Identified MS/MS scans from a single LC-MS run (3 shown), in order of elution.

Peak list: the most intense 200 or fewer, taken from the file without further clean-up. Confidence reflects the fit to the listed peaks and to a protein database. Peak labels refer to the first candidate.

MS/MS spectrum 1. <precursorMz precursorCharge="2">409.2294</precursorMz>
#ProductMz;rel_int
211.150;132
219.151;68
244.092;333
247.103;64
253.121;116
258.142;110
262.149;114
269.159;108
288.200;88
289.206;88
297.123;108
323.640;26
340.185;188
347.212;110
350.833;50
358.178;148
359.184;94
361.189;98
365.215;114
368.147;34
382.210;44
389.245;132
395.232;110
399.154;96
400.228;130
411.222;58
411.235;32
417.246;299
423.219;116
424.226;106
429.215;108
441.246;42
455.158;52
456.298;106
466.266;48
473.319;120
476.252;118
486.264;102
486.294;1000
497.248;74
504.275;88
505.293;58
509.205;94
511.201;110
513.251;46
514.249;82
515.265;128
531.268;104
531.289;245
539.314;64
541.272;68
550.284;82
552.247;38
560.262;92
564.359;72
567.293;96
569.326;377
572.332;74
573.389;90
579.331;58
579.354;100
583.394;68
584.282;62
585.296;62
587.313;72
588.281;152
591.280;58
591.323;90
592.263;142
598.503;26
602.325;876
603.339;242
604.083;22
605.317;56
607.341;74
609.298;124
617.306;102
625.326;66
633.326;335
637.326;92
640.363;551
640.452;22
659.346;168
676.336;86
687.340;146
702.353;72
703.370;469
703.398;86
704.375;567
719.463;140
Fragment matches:
ion	m/z
y(2)-H2O	258.142
y(3)	389.245
p-H2O^2	400.228
b(4)	429.215
y(4)	486.294
y(5)	633.326
y(6)-NH3	687.340
y(6)	704.375
Peptide call: LAM(+15.99)PLEK (fairly confident, 95%)

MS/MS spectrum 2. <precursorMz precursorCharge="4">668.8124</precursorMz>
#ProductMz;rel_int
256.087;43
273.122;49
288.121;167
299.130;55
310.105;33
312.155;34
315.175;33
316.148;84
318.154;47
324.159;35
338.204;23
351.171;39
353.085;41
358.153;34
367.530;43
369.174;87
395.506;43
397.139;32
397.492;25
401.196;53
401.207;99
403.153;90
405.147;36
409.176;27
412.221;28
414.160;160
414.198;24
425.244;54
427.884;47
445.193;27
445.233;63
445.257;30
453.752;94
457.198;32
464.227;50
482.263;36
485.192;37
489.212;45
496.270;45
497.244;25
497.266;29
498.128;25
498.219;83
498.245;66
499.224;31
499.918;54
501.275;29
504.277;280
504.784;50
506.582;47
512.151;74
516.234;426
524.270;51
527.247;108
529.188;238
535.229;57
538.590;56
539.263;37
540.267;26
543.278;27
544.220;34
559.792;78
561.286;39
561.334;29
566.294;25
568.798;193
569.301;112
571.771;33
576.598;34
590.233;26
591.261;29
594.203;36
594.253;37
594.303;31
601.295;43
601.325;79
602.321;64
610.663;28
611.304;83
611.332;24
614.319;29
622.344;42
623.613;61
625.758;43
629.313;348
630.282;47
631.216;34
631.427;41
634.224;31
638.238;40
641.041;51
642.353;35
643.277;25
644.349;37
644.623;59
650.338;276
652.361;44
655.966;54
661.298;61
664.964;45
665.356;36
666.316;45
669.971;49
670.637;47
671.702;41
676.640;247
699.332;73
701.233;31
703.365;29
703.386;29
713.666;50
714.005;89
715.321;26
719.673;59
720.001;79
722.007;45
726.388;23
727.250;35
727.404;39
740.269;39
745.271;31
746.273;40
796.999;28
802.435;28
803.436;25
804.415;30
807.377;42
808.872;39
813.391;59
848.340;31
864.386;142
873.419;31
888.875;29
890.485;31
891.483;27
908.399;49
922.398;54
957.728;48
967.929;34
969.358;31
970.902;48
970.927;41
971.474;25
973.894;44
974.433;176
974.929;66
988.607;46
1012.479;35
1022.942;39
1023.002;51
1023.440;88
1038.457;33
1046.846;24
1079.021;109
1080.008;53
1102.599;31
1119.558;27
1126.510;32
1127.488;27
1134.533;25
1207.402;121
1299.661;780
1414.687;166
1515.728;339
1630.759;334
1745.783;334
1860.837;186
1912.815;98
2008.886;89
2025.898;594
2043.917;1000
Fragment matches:
ion	m/z
internal SAE	288.121
b(3)	316.148
b(4)-H2O	369.174
internal LPSN	412.221
internal PSND	414.160
y(7)^2	425.244
y(8)-NH3^2	445.233
y(8)^2	453.752
b(5)-H2O	498.219
b(5)-H2O 13C	499.224
y(9)^2	504.277
b(5)	516.234
internal PSNDD	529.188
y(10)-H2O^2	559.792
y(10)^2	568.798
y(10)^2 13C	569.301
b(6)-H2O	611.304
y(5)	622.344
b(6)	629.313
y(11)^2	650.338
y(12)-NH3^2	699.332
y(19)^3	719.673
y(19)^3 13C	720.001
y(14)-NH3^2	807.377
b(8)	813.391
y(15)-H2O^2	864.386
y(19)^2	1079.021
y(10)-NH3	1119.558
y(20)-H2O^2	1134.533
y(11)	1299.661
y(12)	1414.687
y(13)	1515.728
y(14)	1630.759
y(15)	1745.783
y(18)-H2O	2025.898
y(18)	2043.917
Peptide call: LDSAELPSNDDTDYETGNLGHRPR (confident, 99%)

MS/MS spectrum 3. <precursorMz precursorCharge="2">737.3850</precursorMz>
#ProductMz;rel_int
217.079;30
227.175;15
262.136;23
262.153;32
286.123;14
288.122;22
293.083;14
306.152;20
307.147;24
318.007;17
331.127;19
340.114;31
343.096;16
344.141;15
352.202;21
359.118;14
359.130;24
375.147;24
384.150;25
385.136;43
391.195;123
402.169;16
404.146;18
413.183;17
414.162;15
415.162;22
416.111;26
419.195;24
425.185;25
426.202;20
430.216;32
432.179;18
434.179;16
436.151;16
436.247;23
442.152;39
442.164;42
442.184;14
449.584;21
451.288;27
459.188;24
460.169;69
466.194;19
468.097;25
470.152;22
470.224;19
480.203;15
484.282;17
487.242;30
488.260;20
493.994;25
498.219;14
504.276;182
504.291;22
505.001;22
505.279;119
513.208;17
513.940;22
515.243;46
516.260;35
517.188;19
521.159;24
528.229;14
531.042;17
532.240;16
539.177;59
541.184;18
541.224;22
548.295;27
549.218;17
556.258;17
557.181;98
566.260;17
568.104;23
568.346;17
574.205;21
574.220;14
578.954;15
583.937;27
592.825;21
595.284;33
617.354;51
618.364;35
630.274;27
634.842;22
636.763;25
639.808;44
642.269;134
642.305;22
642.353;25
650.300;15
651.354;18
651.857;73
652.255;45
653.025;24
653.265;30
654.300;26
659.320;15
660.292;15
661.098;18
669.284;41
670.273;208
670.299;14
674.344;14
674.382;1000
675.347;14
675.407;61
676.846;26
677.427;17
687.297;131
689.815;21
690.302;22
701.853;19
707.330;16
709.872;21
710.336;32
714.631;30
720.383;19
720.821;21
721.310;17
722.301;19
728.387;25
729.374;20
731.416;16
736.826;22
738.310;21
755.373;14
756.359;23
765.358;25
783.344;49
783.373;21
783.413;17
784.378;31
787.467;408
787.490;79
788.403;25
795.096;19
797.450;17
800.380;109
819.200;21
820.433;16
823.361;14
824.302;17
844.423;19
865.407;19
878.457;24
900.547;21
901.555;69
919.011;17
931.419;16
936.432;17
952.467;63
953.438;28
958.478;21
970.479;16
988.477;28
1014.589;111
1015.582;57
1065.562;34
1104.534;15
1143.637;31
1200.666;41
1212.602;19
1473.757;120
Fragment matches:
ion	m/z
internal LI	227.175
y(2)	262.153
b(4)	331.127
y(3)	391.195
b(5)-H2O	442.152
b(5)	460.169
y(4)-NH3	487.242
y(4)	504.276
y(4) 13C	505.279
b(6)-NH3	557.181
b(6)	574.205
y(5)	617.354
y(12)-H2O^2	642.353
y(12)^2	651.354
b(7)-H2O	669.284
b(7)-NH3	670.273
y(6)	674.382
b(7)	687.297
p-H2O^2	728.387
b(8)-NH3	783.344
y(7)	787.467
b(8)	800.380
y(8)	900.547
b(10)-H2O	952.467
b(10)	970.479
y(9)	1014.589
b(11)-H2O	1065.562
y(10)	1143.637
y(11)	1200.666
b(12)	1212.602
p	1473.757
Peptide call: GDTGENLIGLLESR (confident, 99%)

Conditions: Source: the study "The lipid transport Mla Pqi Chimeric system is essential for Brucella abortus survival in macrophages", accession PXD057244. In terms of species, the sample is from Brucella abortus. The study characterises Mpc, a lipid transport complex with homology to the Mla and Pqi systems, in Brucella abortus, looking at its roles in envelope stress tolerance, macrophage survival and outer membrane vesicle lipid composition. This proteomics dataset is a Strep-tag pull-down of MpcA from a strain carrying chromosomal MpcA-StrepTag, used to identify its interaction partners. Experimental condition: material: cell lysate; extract: Strep-tag affinity pull-down of MpcA (MagStrep XT beads). The proteins were cleaved with trypsin. Recorded on timsTOF Pro.